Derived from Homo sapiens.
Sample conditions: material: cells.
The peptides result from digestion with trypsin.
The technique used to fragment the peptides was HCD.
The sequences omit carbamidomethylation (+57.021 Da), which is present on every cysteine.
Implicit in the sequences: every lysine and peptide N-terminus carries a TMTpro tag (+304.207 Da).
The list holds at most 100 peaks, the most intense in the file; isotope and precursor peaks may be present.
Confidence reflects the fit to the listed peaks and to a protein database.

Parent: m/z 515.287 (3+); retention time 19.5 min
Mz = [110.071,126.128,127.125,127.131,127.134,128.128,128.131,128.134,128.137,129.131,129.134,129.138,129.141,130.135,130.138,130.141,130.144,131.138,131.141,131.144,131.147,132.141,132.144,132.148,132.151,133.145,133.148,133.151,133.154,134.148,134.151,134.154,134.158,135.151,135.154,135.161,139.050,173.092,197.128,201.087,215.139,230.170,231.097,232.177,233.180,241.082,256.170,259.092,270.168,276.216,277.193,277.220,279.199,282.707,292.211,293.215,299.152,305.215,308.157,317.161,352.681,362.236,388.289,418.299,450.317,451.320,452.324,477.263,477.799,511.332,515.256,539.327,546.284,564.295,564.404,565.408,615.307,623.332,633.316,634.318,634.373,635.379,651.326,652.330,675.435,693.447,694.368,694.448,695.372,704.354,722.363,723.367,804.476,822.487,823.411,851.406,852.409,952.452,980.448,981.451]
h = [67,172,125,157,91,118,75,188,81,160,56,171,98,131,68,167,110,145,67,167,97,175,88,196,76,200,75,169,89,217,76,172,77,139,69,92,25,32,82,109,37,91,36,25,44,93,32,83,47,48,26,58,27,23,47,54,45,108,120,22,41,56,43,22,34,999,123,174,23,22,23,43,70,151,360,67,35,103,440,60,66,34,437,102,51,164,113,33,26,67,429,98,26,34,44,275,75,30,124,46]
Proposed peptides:
* GDSSAEELK (prob. 0.99)
Modifications: only the fixed ones
Elemental formula: C53[13C]14H112N12[15N]4O24
Protein match: Large ribosomal subunit protein eL13 (RPL13, P26373)
Location: 137-145
Taxon: Homo sapiens
Measured neutral mass: 1542.839 Da
Peak annotations: 126.128 reporter | 127.125 reporter | 127.131 reporter | 127.134 reporter | 128.128 reporter | 128.131 reporter | 128.134 reporter | 128.137 reporter | 129.131 reporter | 129.134 reporter | 129.138 reporter | 129.141 reporter | 130.135 reporter | 130.138 reporter | 130.141 reporter | 130.144 reporter | 131.138 reporter | 131.141 reporter | 131.144 reporter | 131.147 reporter | 132.141 reporter | 132.144 reporter | 132.148 reporter | 132.151 reporter | 133.145 reporter | 133.148 reporter | 133.151 reporter | 133.154 reporter | 134.148 reporter | 134.151 reporter | 134.154 reporter | 134.158 reporter | 135.151 reporter | 135.154 reporter | 135.161 reporter | 173.092 int. AE-CO | 201.087 int. AE | 231.097 int. EE-CO | 241.082 int. EE-H2O | 259.092 int. EE | 282.707 y2^2+ | 305.215 cleaved tag | 362.236 b1 | 451.320 y1 | 452.324 y1 13C | 477.263 b2 | 546.284 b3-H2O | 564.295 b3 | 564.404 y2 | 565.408 y2 13C | 623.332 a4 | 633.316 b4-H2O | 634.318 b4-H2O 13C | 651.326 b4 | 652.330 b4 13C | 675.435 y3-H2O | 693.447 y3 | 694.368 a5 | 694.448 y3 13C | 695.372 a5 13C | 704.354 b5-H2O | 722.363 b5 | 723.367 b5 13C | 804.476 y4-H2O | 822.487 y4 | 823.411 a6 | 851.406 b6 | 852.409 b6 13C | 952.452 a7 | 980.448 b7 | 981.451 b7 13C